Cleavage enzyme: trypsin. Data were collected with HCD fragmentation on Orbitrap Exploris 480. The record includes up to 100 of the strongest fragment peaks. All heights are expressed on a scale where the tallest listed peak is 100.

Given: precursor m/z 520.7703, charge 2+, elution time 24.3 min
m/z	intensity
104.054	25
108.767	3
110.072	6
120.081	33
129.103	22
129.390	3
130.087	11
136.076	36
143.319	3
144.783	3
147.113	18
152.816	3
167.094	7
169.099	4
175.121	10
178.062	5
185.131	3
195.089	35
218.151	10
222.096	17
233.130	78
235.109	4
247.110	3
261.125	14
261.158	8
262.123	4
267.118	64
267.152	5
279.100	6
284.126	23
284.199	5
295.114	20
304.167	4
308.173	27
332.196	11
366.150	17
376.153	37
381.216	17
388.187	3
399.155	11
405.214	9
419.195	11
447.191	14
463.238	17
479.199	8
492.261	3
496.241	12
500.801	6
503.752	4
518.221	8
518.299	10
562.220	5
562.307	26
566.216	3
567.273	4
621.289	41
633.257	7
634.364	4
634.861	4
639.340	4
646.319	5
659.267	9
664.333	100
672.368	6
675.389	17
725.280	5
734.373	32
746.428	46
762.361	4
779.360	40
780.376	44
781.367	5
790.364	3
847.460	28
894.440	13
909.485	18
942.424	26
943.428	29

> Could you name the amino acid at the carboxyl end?
K (lysine).

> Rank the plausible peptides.
1. MYAIVMAGGK (0.99)

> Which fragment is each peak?
imm M 104.054
y1-18 129.103
y1-17 130.087
imm Y 136.076
y1 147.113
y3 261.158
a2 267.118
AIV internal 284.199
b2 295.114
y4 332.196
b3 366.150
y5 463.238
y6 562.307
y7 675.389
y8 746.428
b7 780.376
b9 894.440
y9 909.485

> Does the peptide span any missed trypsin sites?
It has none.

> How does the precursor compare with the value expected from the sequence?
Calc. m/z 520.7670, error +6.3 ppm.

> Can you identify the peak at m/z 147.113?
mz=147.113; ion=y1; description=the last residue (K), charge 1+

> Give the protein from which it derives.
Large ribosomal subunit protein bL21 (rplU, A0A4P6HMB0, Solidesulfovibrio carbinolicus), residues 1 to 10.